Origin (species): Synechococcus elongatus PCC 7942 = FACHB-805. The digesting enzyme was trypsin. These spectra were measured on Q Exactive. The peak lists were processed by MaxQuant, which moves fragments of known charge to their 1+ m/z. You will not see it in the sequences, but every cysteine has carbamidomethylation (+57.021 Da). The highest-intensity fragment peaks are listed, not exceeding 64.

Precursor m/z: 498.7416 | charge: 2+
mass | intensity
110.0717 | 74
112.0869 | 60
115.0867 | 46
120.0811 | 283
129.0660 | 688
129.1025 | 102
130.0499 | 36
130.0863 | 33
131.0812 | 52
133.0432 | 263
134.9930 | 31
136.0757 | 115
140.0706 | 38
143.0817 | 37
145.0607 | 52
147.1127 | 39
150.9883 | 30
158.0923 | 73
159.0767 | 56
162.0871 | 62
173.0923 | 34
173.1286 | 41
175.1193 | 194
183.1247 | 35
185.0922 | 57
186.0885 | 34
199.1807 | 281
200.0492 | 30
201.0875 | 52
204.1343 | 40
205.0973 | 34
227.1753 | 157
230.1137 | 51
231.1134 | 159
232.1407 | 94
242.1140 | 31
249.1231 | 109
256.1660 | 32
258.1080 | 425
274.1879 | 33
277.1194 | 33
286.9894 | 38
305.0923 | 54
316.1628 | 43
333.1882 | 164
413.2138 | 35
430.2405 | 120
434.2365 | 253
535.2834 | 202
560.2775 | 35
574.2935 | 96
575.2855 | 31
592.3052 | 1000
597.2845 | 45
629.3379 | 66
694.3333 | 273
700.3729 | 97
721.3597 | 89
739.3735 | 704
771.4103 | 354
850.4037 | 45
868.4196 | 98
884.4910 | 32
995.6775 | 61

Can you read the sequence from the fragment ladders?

Precursor: m/z 498.7416; charge: 2+; neutral mass: 995.469 Da.

Series: y; read from: C-terminus; start: water plus a proton (19.018):
y1 175.1193: +156.1015 = R
y2 232.1407: +57.0214 = G
y3 333.1882: +101.0475 = T
y4 434.2365: +101.0483 = T
y5 535.2834: +101.0469 = T
y6 592.3052: +57.0218 = G
y7 739.3735: +147.0683 = F
y8 868.4196: +129.0461 = E
Delta mass, final y ion to intact peptide (MH+): 128.06 = possibly Q, or A + G (order not shown)

b-ion series, N-terminus onward, starting at 1.007 (a proton):
b(n) 129.0660: +128.0587 = possibly Q, or A + G (order not shown)
b(n) 258.1080: +129.0420 = E

Reading, N- to C-terminus: <gap 128.0587>EFGTTTGR (unresolved stretches are given as masses).

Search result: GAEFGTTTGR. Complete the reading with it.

GA weighs 128.059, for the gap of 128.0587.
Its calculated mass is 995.467 Da, and the precursor gives 995.469.

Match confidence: 99%
Peak annotations:
112.0869 imm. R-NH3
120.0811 imm. F
129.0660 b2
131.0812 internal GT-CO
158.0923 y1-NH3
159.0767 internal GT
173.0923 internal AE-CO
175.1193 y1
201.0875 internal AE
205.0973 internal FG
230.1137 a3
232.1407 y2
249.1231 internal EF-CO
258.1080 b3
277.1194 internal EF
316.1628 y3-NH3
333.1882 y3
434.2365 y4
535.2834 y5
574.2935 y6-H2O
592.3052 y6
721.3597 y7-H2O
739.3735 y7
850.4037 y8-H2O
868.4196 y8